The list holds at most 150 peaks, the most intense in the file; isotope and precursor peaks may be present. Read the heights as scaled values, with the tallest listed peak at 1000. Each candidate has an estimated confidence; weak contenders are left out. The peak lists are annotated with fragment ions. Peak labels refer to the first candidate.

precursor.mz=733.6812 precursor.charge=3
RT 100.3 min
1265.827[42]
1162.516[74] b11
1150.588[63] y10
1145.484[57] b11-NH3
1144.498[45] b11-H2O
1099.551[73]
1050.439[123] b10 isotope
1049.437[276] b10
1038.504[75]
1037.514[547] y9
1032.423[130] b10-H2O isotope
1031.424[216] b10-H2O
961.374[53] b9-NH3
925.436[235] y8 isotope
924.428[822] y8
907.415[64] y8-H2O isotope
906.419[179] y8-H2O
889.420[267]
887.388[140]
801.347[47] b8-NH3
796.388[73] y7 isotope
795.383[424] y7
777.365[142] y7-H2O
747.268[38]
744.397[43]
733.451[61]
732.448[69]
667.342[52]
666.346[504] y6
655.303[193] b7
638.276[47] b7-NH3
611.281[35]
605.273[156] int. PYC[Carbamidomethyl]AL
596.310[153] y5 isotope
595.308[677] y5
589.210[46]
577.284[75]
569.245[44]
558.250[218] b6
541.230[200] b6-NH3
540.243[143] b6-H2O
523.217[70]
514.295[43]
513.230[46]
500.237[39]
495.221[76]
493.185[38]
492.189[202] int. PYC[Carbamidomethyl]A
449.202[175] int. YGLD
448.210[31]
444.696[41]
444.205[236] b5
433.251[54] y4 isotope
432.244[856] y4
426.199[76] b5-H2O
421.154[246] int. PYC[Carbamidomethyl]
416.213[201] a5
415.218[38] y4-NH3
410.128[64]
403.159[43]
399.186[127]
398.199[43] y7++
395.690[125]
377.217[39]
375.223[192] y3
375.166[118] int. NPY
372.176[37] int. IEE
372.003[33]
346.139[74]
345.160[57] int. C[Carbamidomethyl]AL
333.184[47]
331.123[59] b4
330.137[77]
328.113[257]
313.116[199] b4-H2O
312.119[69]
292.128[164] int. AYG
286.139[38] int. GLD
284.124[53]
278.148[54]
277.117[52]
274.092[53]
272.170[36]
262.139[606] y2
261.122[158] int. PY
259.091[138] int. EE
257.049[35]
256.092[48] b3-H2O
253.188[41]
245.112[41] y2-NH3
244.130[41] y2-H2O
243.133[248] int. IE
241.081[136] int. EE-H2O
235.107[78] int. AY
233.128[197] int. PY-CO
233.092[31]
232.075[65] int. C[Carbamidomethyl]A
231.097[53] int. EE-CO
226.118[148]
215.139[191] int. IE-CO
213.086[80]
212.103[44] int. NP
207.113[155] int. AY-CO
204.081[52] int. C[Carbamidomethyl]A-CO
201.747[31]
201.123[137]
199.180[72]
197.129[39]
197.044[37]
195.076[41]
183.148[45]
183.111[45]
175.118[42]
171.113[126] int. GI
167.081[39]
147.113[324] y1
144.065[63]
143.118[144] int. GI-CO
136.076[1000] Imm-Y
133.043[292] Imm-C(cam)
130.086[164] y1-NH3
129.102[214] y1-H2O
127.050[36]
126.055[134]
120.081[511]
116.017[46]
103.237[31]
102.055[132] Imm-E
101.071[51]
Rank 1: N[Deamidated]GTGINPYC[Carbamidomethyl]ALIEEAYGLDK, 99%
Share of listed intensity explained: 75%; Protein: Importin subunit alpha-5 (KPNA1, P52294); Location: 461-480; Organism: Homo sapiens; Observed mass: 2198.022 Da

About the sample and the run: The sample was obtained from Homo sapiens. Cytoplasmic protein fraction of SW480 cells, digested for shotgun proteomics and analysed by LC-MS/MS on a Q Exactive. Sample conditions: strain: SW480; material: cells; extract: cytoplasmic fraction; treatment: KP772; method: shotgun LC-MS/MS, Q Exactive. Protease used: trypsin. The spectra were recorded with HCD fragmentation.